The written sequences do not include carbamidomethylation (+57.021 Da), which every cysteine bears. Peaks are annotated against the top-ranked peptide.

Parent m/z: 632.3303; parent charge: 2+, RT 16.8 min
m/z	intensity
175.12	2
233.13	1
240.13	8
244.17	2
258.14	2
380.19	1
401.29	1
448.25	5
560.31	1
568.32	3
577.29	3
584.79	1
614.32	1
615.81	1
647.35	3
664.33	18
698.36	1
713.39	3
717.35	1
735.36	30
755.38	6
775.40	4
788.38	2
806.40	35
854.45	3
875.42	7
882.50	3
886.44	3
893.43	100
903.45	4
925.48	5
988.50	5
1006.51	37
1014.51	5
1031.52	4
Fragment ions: y1 = 175.12, y4 = 448.25, y5 = 577.29, y6 = 664.33, y7 = 735.36, y8 = 806.40, y9 = 893.43, y10 = 1006.51, b3 = 258.14, b10 = 903.45, y7-H2O = 717.35, y8-H2O = 788.38, y9-H2O = 875.42, y10-H2O = 988.50, b3-H2O = 240.13
Best candidate: GTVLSAASESVSR (99%)
Modified residues: none
Elemental formula: C51H90N16O21
Theoretical neutral mass: 1262.6466 Da
Precursor error: -0.5 ppm
Explained intensity: 83%

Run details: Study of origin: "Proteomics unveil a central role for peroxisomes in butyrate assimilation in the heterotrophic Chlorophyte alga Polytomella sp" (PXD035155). The sample was obtained from Polytomella sp. SAG 198.80. Conditions of this sample: strain: SAG 198.80; material: cells; medium: HBP medium with butyrate (1 gC/L); time: exponential growth phase. Enzyme used for proteolysis: trypsin. Mass spectrometer: Q Exactive HF.